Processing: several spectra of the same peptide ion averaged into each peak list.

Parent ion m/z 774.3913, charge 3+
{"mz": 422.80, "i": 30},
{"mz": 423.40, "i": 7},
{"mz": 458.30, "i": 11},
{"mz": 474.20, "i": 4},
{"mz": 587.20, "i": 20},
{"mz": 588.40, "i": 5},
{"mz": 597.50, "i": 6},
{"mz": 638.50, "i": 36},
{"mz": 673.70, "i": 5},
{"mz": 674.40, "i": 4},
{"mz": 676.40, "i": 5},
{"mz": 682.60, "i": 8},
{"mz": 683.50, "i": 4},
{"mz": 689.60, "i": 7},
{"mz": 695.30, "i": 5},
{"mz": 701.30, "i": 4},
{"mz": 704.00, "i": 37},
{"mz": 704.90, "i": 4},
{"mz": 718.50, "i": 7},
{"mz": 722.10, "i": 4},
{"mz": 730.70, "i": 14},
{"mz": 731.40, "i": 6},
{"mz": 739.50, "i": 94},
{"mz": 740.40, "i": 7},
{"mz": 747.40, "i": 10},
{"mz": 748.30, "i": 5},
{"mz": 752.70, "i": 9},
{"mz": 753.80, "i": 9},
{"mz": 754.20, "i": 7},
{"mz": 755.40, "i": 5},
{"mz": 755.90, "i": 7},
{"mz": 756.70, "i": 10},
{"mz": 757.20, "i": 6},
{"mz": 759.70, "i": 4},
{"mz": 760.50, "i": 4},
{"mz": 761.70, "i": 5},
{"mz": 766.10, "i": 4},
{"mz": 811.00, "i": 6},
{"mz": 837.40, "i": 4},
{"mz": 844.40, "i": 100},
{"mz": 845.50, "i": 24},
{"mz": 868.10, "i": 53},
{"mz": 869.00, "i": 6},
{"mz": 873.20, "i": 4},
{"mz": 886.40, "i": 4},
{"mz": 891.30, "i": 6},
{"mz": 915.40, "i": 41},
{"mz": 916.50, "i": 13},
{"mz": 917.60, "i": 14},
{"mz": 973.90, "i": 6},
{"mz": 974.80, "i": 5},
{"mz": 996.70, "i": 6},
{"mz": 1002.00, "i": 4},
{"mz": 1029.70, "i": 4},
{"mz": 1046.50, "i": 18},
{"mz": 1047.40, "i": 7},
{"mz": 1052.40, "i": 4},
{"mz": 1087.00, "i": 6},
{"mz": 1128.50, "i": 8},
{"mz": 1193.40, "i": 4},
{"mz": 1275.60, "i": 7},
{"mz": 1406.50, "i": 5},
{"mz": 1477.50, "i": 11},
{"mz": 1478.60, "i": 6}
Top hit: INFLVNNAGGQFMAPAEDITAK, 99%
Modified residues: none | Formula: C103H161N27O32S | Calculated monoisotopic mass: 2320.1522 Da | Explained intensity: 72% | Organism: Rattus norvegicus | Order not shown by the fragments: I1-F3, N7-A8, G9-Q11, E17-I19, A21-K22
Annotation: y(8) at 844.40, b(14)^2 at 739.50, y(17)^2 at 868.10, y(9) at 915.40, b(13)^2 at 704.00, b(12)^2 at 638.50, y(8)^2 at 422.80, y(8)+i at 845.50, b(5) at 587.20, y(10) at 1046.50, y(18)^2 at 917.60, b(14)-H2O^2 or b(14)-NH3^2 at 730.70, y(9)+i at 916.50, y(9)^2 at 458.30, y(7) at 747.40, b(11) at 1128.50, y(14)^2 at 718.50, b(12) at 1275.60, y(19)^2 at 973.90, y(16)^2 at 811.00, y(7)+i at 748.30, y(6) at 676.40, b(8) at 886.40, b(20)^2 at 1052.40, b(6) at 701.30, b(19)^2 at 1002.00

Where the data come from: The sample was taken from Rattus norvegicus. The spectra were recorded with CID fragmentation. MS2 resolution: low (0.5 m/z tolerance).